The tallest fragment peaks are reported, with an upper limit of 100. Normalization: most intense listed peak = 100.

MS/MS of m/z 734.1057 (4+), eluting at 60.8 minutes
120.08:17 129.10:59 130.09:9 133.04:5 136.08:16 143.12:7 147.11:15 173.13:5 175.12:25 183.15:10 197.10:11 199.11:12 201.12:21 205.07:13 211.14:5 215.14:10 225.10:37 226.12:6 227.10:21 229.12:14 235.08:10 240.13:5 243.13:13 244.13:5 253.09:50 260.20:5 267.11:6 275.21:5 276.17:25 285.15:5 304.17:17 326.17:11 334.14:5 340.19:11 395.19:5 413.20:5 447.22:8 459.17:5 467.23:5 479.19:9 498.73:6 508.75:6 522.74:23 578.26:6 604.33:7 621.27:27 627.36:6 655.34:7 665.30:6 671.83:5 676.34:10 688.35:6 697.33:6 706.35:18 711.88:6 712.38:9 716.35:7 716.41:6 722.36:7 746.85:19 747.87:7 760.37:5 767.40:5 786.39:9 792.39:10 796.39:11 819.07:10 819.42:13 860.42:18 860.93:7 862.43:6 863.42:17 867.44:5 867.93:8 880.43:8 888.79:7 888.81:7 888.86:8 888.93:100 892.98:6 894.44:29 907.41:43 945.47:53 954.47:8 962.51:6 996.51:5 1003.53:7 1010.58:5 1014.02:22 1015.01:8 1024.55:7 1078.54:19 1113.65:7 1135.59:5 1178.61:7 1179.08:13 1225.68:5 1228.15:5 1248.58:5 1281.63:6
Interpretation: SHPEVN[Deamidated]IEHLGQVVQC[Carbamidomethyl]SREEGLVC[Carbamidomethyl]R (prob. 90%)
Mods: deamidation on N6, carbamidomethylation on C16 and carbamidomethylation on C24
Molecular formula: C121H197N39O42S2
Theoretical neutral mass: 2932.3920 Da
Backbone bonds with an ion: 10 of 24
Order not shown by the fragments: S1-H2, P3-E8, Q15-E20, G21-C24
Annotation: 175.12 y1, 604.33 y5, 697.33 y11 2+, 746.85 y12 2+, 796.39 y13 2+, 860.42 y14 2+, 888.93 y15 2+, 945.47 y16 2+, 676.34 y17 3+, 225.10 b2, 907.41 b8, 522.74 b9 2+, 671.83 b12 2+, 197.10 a2, 285.15 internal GQV, 326.17 internal PEV, 133.04 Imm-C(cam)

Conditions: This sample is of Homo sapiens origin. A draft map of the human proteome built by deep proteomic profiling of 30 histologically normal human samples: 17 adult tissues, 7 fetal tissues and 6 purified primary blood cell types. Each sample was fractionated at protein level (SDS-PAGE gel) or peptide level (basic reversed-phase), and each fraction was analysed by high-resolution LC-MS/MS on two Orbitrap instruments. Conditions of this sample: clinical group: histologically normal; time: fetal; material: gut; extract: basic reversed-phase peptide fractionation; method: basic reversed-phase fractionation, LTQ Orbitrap Elite; fraction: 24. Fragmentation type: HCD.